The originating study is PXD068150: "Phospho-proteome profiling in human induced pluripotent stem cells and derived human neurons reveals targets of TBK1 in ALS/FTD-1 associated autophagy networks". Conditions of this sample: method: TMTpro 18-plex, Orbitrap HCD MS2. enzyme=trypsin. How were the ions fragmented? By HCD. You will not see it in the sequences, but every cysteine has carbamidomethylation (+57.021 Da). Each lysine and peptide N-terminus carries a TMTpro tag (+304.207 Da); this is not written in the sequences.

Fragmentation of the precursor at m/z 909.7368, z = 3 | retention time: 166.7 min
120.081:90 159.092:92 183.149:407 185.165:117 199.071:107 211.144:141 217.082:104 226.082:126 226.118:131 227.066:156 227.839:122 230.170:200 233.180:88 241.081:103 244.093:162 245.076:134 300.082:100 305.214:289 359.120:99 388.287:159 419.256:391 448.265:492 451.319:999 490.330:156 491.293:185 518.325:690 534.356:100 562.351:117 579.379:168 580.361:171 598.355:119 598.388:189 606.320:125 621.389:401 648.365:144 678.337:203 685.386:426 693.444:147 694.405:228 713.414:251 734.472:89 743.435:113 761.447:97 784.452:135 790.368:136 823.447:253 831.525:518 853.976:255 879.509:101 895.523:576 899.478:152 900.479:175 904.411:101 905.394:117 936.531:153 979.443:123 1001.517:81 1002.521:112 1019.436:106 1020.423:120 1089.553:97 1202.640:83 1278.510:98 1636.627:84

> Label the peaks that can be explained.
451.319 y1, 598.355 y2, 685.386 y3, 895.523 y5, 448.265 y5^2, 491.293 b1, 606.320 b2, 534.356 y2-CH4SO, 621.389 y3-CH4SO, 734.472 y4-CH4SO, 831.525 y5-CH4SO, 790.368 b4-H3PO4, 904.411 b5-H3PO4, 1019.436 b6-H3PO4, 359.120 int(NDE), 159.092 immonium W, 305.214 intact tag

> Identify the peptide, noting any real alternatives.
WDS[Phospho]DNDEENEDVPISM[Oxidation]K (near certain, 99%)

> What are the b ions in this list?
b1 and b2.

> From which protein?
DmX-like protein 1 (DMXL1, Q9Y485), residues 1968 to 1984.

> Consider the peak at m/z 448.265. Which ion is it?
Peak m/z 448.265 -> y5^2: the last 5 residues (PISMK), charge 2+.